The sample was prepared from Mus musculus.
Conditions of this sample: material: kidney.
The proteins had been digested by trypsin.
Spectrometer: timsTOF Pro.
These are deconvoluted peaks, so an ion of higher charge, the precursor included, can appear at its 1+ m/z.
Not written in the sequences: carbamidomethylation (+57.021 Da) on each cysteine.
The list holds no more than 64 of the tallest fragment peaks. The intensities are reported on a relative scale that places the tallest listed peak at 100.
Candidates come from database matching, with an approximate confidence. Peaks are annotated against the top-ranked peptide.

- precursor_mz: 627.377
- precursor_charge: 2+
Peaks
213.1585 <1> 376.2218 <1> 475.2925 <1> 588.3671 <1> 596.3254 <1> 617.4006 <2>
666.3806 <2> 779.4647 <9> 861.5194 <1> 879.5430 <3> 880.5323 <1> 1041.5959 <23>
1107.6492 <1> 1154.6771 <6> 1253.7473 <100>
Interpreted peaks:
666.3806 → y5
779.4647 → y6
1041.5959 → y8
1154.6771 → y9
213.1585 → b2
376.2218 → b3
475.2925 → b4
588.3671 → b5
1107.6492 → b9
1253.7473 → precursor
First choice: VLYVLKLYDK
Estimated confidence: confident
Explained intensity: 95%
Source protein: Acyl carrier protein, mitochondrial (Ndufab1, Q9CR21)
Position in protein: 83-92
Organism: Mus musculus
Residues whose order the peaks leave open: K6-D9